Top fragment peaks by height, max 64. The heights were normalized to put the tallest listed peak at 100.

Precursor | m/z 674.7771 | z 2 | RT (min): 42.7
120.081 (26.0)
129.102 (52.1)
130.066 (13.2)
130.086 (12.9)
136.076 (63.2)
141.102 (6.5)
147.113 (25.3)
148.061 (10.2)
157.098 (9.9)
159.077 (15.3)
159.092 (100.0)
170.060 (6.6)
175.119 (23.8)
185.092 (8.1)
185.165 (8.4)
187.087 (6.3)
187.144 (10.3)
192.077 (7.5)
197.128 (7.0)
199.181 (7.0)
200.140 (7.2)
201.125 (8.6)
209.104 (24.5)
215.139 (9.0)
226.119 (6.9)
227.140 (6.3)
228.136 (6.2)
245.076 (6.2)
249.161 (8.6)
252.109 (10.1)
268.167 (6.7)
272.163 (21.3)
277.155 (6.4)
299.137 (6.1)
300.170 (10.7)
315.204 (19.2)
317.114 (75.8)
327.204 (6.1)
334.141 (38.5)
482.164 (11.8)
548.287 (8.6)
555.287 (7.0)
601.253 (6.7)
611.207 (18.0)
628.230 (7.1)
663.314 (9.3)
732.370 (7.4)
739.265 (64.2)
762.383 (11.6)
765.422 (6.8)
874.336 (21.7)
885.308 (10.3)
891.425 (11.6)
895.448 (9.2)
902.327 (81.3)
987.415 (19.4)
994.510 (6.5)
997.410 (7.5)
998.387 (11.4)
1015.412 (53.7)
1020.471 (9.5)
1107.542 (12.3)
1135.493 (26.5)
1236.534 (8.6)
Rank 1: HNDDEQYIWE (99%)
Elemental formula: C59H77N15O22
Calculated monoisotopic mass: 1347.5368 Da
Precursor mass error: +2.1 ppm
Intensity explained: 49%
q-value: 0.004
Measured neutral mass: 1347.540 Da
Peptide ends: one end was not made by the enzyme
Stretches of unproven order: H1-N2
What each peak is:
m/z 159.092: imm. W
m/z 902.327: b7
m/z 739.265: b6
m/z 136.076: imm. Y
m/z 1015.412: b8
m/z 334.141: y2
m/z 874.336: a7
m/z 987.415: a8
m/z 611.207: b5
m/z 482.164: b4
m/z 998.387: b8-NH3
m/z 300.170: internal IW
m/z 885.308: b7-NH3
m/z 148.061: y1
m/z 252.109: b2
m/z 249.161: internal YI-CO
m/z 997.410: b8-H2O
m/z 601.253: b9++
m/z 277.155: internal YI
m/z 245.076: internal DE

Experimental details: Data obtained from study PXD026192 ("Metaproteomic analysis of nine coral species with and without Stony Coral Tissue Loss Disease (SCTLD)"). Recorded for this sample: organism: Pseudodiploria strigosa; material: coral nubbin (tissue with skeleton). Proteolytic enzyme: trypsin. The instrument used was Orbitrap Fusion Lumos.